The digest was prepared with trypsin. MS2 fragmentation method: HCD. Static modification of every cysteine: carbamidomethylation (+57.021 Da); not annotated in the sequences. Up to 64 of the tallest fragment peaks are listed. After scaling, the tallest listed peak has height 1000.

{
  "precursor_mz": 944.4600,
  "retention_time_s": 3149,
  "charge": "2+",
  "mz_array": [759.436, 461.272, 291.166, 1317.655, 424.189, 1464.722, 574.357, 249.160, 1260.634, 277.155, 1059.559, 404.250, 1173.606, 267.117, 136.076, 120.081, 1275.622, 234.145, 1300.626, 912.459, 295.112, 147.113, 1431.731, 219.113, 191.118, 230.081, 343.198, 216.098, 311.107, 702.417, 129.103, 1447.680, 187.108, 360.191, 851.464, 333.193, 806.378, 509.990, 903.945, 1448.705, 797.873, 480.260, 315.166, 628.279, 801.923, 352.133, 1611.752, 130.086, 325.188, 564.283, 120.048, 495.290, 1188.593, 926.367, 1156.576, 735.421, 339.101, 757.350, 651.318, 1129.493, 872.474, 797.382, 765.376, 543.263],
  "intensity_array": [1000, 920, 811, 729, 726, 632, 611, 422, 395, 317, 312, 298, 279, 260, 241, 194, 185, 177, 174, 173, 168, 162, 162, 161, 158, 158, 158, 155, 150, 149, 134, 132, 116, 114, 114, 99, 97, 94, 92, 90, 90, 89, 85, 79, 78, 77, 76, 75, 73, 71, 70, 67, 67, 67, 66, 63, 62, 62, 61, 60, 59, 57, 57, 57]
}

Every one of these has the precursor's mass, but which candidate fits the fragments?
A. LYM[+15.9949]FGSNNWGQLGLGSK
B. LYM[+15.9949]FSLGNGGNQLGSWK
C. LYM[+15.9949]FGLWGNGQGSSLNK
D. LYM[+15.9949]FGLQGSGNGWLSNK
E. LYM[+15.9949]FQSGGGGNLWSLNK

A
Tally of matched b and y ions: 18 for A, 8 for B, 10 for C, 10 for D and 8 for E.

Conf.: high, 99%
Peak annotations:
147.113,y1
234.145,y2
291.166,y3
404.250,y4
461.272,y5
574.357,y6
702.417,y7
759.436,y8
1059.559,y10
1173.606,y11
1260.634,y12
1317.655,y13
1464.722,y14
1611.752,y15
806.378,y15 2+
277.155,b2
424.189,b3
628.279,b5
129.103,y1-H2O
130.086,y1-NH3
1156.576,y11-NH3
1300.626,y13-NH3
797.382,y15-H2O 2+
797.873,y15-NH3 2+
360.191,b3-CH4SO
564.283,b5-CH4SO
651.318,b6-CH4SO
926.367,b8-NH3
249.160,a2
912.459,parent-CH4SO 2+
267.117,int. M[+15.9949]F-CO
295.112,int. M[+15.9949]F
311.107,int. YM[+15.9949]
315.166,int. GLGS
352.133,int. M[+15.9949]FG
120.081,Imm-F
136.076,Imm-Y